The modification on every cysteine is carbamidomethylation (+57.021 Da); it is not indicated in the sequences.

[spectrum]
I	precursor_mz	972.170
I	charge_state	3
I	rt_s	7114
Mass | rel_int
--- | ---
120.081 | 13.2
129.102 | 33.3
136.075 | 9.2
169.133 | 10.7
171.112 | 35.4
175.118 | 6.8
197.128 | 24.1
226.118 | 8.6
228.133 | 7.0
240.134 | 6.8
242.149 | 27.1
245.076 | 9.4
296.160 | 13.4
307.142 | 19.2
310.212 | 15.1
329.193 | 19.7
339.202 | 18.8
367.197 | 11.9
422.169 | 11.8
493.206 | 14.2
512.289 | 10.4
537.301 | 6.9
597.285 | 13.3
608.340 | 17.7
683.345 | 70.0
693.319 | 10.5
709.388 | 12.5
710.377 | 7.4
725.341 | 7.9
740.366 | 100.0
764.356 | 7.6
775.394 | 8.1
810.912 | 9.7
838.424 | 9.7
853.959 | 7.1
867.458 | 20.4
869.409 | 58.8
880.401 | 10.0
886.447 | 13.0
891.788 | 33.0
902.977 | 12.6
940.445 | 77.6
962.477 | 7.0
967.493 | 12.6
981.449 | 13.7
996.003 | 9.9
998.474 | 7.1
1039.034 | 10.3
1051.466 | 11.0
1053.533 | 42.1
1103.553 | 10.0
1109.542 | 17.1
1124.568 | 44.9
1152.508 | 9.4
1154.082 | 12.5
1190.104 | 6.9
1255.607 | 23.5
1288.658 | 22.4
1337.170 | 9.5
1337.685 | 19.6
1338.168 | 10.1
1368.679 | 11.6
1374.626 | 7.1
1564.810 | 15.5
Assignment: IGAPPTATEGPETKPVLMALAEGPGAEGPR, probability 99%
Molecular formula: C127H208N34O42S
Calculated monoisotopic mass: 2913.4906 Da
Bond coverage: 18 of 29
Observed mass: 2913.488 Da
Order taken from the database: I1-G2, P5-T6, G10-K14, P15-V16, P24-E27, G28-P29
Fragment assignments: 169.133 is PV-CO internal, 171.112 is b2, 175.118 is y1, 197.128 is PV internal, 226.118 is GAP internal, 242.149 is b3, 296.160 is PPT internal, 310.212 is PVL internal, 329.193 is y3, 339.202 is b4, 367.197 is APPT internal, 512.289 is PVLMA internal, 537.301 is b6, 597.285 is PPTATE internal, 608.340 is b7, 683.345 is y7, 709.388 is b8, 740.366 is y8, 838.424 is b9, 869.409 is y9, 891.788 is y27^3, 940.445 is y10, 1039.034 is y21^2, 1053.533 is y11, 1103.553 is y22^2, 1124.568 is y12, 1154.082 is y23^2, 1255.607 is y13, 1288.658 is y26^2, 1337.170 is y27^2, 1368.679 is y14, 1564.810 is y16

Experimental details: organism=Homo sapiens. Recorded for this sample: method: strong cation exchange fractionation; extract: strong cation exchange peptide fraction; fraction: SCX fraction 5. Fragmented using HCD.